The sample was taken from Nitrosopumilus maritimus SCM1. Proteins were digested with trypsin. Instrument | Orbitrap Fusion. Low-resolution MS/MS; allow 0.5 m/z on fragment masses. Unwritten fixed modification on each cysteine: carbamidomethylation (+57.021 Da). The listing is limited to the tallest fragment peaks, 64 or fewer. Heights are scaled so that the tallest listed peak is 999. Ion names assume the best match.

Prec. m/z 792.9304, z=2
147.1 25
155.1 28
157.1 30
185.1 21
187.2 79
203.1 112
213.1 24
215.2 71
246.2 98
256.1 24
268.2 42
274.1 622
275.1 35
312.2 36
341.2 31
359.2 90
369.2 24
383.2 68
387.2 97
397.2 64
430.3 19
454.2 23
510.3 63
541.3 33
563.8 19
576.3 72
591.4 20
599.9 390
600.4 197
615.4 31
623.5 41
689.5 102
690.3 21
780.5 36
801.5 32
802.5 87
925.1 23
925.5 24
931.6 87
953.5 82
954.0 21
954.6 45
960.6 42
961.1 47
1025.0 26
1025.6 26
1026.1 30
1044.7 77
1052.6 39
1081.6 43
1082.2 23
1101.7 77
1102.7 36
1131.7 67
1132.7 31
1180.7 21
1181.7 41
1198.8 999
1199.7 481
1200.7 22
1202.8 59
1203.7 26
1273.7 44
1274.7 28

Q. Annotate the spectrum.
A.
m/z 147.1: y1
m/z 576.3: y5
m/z 689.5: y6
m/z 802.5: y7
m/z 931.6: y8
m/z 1044.7: y9
m/z 1101.7: y10
m/z 1198.8: y11
m/z 599.9: y11^2+
m/z 203.1: b2
m/z 274.1: b3
m/z 387.2: b4
m/z 541.3: b6
m/z 1180.7: y11-18
m/z 1181.7: y11-17
m/z 185.1: b2-18
m/z 256.1: b3-18
m/z 369.2: b4-18
m/z 359.2: a4
m/z 246.2: a3 or y2
m/z 690.3: y6 M+1
m/z 1102.7: y10 M+1
m/z 1199.7: y11 M+1

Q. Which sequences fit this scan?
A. SDAIPGLEILTNDVK
Confidence: very strong, 99%

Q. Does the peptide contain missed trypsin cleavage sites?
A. None.